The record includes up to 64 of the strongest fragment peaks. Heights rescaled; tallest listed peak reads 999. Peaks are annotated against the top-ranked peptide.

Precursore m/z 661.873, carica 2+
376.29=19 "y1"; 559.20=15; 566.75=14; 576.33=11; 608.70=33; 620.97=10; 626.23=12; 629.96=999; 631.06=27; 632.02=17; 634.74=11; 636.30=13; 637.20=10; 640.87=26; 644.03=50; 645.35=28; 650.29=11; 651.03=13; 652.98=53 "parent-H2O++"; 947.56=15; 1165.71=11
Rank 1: [+229.1629]-AEEQM[+15.9949]LK[+229.1629]
Reliability: good
Mods: a TMT 6/10/11-plex tag on the N-terminus, oxidation on M5 and a TMT 6/10/11-plex tag on K7
Calculated monoisotopic mass: 1321.7317 Da
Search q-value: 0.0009
Protein: Eukaryotic translation initiation factor 3 subunit A (EIF3A, Q14152)
Species: Homo sapiens
Observed mass: 1321.731 Da

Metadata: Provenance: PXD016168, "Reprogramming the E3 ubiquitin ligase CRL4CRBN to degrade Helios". Biological source: Homo sapiens. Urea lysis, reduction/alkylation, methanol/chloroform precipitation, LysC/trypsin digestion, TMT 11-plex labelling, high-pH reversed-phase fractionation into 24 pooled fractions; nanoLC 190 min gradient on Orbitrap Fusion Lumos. Digestion was done with trypsin. Precursors were fragmented using CID; instrument: Orbitrap Fusion Lumos. The fragment scans are low resolution (about ±0.5 m/z).